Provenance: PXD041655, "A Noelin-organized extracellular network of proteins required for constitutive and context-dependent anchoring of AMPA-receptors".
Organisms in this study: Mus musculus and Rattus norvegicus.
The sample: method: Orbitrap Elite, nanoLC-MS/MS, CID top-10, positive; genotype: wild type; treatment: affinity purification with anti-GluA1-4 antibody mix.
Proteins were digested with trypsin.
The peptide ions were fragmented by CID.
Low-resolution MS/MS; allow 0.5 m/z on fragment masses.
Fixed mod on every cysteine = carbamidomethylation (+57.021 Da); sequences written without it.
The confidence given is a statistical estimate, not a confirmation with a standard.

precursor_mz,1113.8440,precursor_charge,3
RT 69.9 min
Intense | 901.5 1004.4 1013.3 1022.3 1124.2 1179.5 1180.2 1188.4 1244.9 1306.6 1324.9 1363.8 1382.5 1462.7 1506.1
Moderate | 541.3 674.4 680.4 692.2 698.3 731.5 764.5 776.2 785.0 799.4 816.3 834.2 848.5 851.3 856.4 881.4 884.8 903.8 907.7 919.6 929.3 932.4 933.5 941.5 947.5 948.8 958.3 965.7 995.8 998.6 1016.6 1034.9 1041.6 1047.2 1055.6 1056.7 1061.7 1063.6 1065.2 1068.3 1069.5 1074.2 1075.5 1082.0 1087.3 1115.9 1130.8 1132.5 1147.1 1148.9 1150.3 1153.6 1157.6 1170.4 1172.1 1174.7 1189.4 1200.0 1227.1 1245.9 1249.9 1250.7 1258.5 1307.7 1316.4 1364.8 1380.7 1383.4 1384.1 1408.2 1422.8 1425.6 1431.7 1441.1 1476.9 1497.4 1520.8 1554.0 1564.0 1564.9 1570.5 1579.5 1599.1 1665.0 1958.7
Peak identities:
731.5  y7
919.6  y9 +GM
1249.9  y13
1306.6  y14 +G
1363.8  y15 +G
1476.9  y16 +L
1564.0  y17 +S
851.3  y18(2+) +H
901.5  y19(2+) +T
958.3  y20(2+) +L
1022.3  y21(2+) +Q
1124.2  y23(2+) +GF
1188.4  y24(2+) +Q
1244.9  y25(2+) +L
1324.9  y26(2+) +C
1382.5  y27(2+) +D
1506.1  y29(2+) +SC
1004.4  y29(3+)
1570.5  y30(2+) +E
692.2  b6
1150.3  b10
1425.6  b12 +FQ
932.4  b16(2+)
1153.6  b22(2+)
1384.1  b27(2+)
1441.1  b28(2+) +L
1554.0  b30(2+) +LI
1016.6  y10-H2O
1174.7  y12-H2O
1013.3  y21-H2O(2+)
947.5  b8-H2O
1132.5  b10-H2O
674.4  y6 or b6-H2O
1250.7  y13+i
1307.7  y14+i
1364.8  y15+i
1564.9  y17+i
ID: EAESCDCLQGFQLTHSLGGGTGS[+27.9949]GMGTLLISK
Match confidence: 0.75
Close rivals: EAESCDCLQGFQLTHSLGGGT[+27.9949]GSGMGTLLISK, 0.10
The fragments leave the site open.
Observed mass: 3338.510 Da